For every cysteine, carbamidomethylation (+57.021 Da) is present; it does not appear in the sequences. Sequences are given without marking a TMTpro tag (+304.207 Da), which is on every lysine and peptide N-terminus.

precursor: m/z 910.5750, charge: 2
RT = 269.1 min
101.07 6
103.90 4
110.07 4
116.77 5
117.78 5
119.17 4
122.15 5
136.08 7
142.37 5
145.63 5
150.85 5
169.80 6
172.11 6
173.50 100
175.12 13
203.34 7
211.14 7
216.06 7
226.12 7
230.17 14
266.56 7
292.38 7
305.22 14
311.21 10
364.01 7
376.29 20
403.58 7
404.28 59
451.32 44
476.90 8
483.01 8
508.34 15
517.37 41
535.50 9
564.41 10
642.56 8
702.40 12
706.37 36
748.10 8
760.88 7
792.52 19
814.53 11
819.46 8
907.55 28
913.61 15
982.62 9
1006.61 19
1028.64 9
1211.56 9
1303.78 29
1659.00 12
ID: VLPSIVN[Deamidated]EVLK, 0.99
Modifications: deamidation on N7
Chemical formula: C72[13C]14H148N14[15N]4O23
Protein's organism: Mus musculus
Observed mass: 1819.135 Da
Matched peaks: 211.14 (LP internal); 305.22 (tag ion); 376.29 (a1); 404.28 (b1); 451.32 (y1); 517.37 (b2); 564.41 (y2); 792.52 (y4); 814.53 (b5); 907.55 (y5); 913.61 (b6); 1006.61 (y6); 1028.64 (b7); 1303.78 (y9)

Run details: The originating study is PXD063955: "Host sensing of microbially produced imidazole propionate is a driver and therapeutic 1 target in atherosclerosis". The sample was obtained from Mus musculus. Protease for the digest: trypsin. Recorded with HCD fragmentation (instrument: Orbitrap Fusion).